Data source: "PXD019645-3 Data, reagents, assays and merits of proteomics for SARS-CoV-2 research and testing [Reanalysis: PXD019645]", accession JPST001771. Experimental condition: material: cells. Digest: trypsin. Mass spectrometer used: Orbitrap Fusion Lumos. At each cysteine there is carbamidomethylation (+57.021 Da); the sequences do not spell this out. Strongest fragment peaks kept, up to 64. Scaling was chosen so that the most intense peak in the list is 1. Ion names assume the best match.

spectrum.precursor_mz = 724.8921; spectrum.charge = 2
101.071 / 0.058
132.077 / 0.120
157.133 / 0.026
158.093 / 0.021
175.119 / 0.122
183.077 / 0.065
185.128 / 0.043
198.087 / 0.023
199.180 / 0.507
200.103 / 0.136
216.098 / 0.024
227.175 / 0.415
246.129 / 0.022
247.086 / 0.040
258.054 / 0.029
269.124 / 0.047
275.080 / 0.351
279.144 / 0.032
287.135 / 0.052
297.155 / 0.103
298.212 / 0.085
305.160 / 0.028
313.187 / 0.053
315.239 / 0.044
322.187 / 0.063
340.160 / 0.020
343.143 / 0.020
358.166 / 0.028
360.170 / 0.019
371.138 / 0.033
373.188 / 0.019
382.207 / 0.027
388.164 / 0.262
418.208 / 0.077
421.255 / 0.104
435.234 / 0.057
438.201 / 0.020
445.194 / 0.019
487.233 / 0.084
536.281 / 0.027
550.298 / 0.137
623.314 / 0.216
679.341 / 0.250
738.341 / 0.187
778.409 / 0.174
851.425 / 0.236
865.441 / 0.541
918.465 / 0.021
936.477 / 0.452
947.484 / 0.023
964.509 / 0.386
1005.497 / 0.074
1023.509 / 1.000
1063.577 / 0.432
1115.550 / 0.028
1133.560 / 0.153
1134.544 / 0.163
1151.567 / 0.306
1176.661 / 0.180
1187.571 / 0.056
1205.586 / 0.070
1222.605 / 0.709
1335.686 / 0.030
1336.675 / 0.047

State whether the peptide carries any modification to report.
No.

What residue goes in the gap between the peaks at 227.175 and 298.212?
Taking the difference yields 71.037, in agreement with alanine (A), residue mass 71.037.

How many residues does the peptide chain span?
Residues: 13.

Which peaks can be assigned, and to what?
101.071 is Imm-Q; 157.133 is internal LA-CO; 158.093 is y1-NH3; 175.119 is y1; 185.128 is internal LA; 198.087 is internal QS-H2O; 199.180 is a2; 200.103 is internal AQ; 216.098 is internal QS; 227.175 is b2; 269.124 is internal AQS-H2O; 287.135 is internal AQS; 298.212 is b3; 305.160 is y2-NH3; 313.187 is internal LAQ; 322.187 is y2; 421.255 is y3; 445.194 is internal SVEE; 550.298 is y4; 679.341 is y5; 778.409 is y6; 865.441 is y7; 918.465 is y8-H2O; 936.477 is y8; 1005.497 is y9-H2O; 1023.509 is y9; 1133.560 is y10-H2O; 1134.544 is y10-NH3; 1151.567 is y10; 1205.586 is y11-NH3; 1222.605 is y11; 1335.686 is y12

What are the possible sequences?
ILAQSASVEEVFR
Certainty: 99%